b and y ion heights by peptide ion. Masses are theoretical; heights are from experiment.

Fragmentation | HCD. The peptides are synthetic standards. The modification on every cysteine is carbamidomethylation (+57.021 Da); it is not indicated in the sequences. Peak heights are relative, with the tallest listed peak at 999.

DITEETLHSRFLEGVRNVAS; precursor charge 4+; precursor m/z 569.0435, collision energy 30
(106.050,90) y1; (177.087,20) y2; (229.118,160) b2; (330.166,20) b3; (491.264,20) y13+++;
(546.299,10) y5; (562.641,30) y15+++; (605.655,90) y16+++; (624.346,50) y11++; (648.669,110) y17+++;
(666.673,10) b17+++; (667.862,140) y12++; (682.352,999) y18+++; (699.696,20) b18+++; (702.389,50) y7;
(723.375,40) b19+++; (736.392,250) y13++; (792.934,120) y14++; (831.432,50) y8; (843.458,150) y15++;
(907.979,320) y16++; (944.516,10) y9; (972.500,30) y17++

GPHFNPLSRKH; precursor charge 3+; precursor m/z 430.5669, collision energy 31
(155.081,100) b2; (156.077,599) y1; (264.156,20) y4++; (277.130,20) b5++; (284.172,20) y2;
(292.140,190) b3; (325.656,220) b6++; (369.224,280) y6++; (426.246,70) y7++; (439.209,60) b4;
(440.273,50) y3; (499.780,220) y8++; (503.764,20) b9++; (527.305,999) y4; (553.252,509) b5;
(567.812,100) b10++; (568.310,340) y9++; (640.389,170) y5; (737.442,280) y6; (851.485,110) y7;
(998.553,40) y8

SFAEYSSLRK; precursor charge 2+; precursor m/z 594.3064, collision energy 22
(147.113,80) y1; (235.108,629) b2; (303.214,50) y2; (306.145,380) b3; (377.216,40) y6++;
(416.298,40) y3; (435.187,270) b4; (441.738,140) y7++; (477.256,999) y8++; (503.330,140) y4;
(521.254,90) b9++; (550.790,180) y9++; (590.362,490) y5; (598.251,70) b5; (685.283,20) b6;
(753.425,500) y6; (882.468,260) y7; (953.505,480) y8; (1041.500,70) b9

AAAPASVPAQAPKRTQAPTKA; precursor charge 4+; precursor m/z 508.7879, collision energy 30
(143.081,490) b2; (214.119,170) b3; (218.150,30) y2; (311.171,20) b4; (366.552,40) y10+++;
(390.231,20) y11+++; (416.250,40) y4; (473.269,90) b15+++; (487.287,10) y5; (488.948,589) y14+++;
(521.970,80) y15+++; (549.325,150) y10++; (550.981,90) y16+++; (574.660,100) y17+++; (584.844,90) y11++;
(607.011,490) y18+++; (630.690,30) y19+++; (648.873,50) y12++; (684.391,40) y13++; (732.918,999) y14++;
(782.452,50) y15++; (825.968,230) y16++; (861.487,130) y17++; (1097.643,10) y10